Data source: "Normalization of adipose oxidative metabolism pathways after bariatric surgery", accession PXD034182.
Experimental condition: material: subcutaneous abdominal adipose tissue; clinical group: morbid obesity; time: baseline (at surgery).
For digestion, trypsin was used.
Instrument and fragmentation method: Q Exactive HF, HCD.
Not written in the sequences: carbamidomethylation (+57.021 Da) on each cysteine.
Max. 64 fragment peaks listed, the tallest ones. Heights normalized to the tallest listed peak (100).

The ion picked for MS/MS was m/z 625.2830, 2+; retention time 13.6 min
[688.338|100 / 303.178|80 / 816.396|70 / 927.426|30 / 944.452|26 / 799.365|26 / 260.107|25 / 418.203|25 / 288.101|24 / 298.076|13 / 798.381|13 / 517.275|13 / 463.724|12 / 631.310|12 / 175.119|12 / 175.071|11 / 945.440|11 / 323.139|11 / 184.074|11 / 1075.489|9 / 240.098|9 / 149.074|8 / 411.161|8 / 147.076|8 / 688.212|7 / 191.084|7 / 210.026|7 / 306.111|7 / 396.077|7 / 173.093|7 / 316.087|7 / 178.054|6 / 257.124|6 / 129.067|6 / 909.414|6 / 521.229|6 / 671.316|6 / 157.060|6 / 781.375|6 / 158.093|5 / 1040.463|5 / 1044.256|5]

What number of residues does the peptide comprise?
The peptide is 12 residues long.

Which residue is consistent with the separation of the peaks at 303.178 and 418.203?
A difference of 115.025 is observed; it matches aspartate (D), residue mass 115.027.

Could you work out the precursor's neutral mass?
1248.551 Da, from (m/z − 1.00728) × 2.

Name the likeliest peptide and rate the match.
SSMQQGNVDGAR (0.99)

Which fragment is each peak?
175.119 [y(1) +R]; 303.178 [y(3) +GA]; 418.203 [y(4) +D]; 517.275 [y(5) +V]; 631.310 [y(6) +N]; 688.338 [y(7) +G]; 816.396 [y(8) +Q]; 944.452 [y(9) +Q]; 1075.489 [y(10) +M]; 175.071 [b(2) +SS]; 306.111 [b(3) +M]; 158.093 [y(1)-NH3]; 671.316 [y(7)-NH3]; 798.381 [y(8)-H2O]; 799.365 [y(8)-NH3]; 927.426 [y(9)-NH3]; 463.724 [y(9)-H2O++]; 157.060 [b(2)-H2O]; 288.101 [b(3)-H2O]; 147.076 [a(2)]; 129.067 [internal GA]; 257.124 [internal QQ]; 260.107 [internal MQ]

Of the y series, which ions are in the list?
y1, y3, y4, y5, y6, y7, y8, y9 and y10.

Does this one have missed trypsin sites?
No missed sites.